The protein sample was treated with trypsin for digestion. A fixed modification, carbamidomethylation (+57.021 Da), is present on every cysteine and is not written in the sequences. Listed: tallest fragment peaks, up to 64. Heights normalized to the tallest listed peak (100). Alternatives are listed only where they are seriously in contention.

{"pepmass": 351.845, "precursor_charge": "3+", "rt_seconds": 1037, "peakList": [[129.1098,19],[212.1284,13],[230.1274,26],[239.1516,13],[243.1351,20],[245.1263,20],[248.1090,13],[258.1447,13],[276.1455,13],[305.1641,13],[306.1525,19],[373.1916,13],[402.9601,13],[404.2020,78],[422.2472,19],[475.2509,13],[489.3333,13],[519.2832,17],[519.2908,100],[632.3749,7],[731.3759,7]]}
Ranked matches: {"KM(ox)QMPFQK": "more likely than not, 75%", "KMQM(ox)PFQK": "less likely, 20%"}
These differ only in where the modification sits.
Observed mass: 1052.513 Da
Fragment ions, assuming the first:
internal PF: 245.1263
y2-NH3: 258.1447
b2: 276.1455
internal PFQ: 373.1916
b3: 404.2020
y3: 422.2472
y4: 519.2908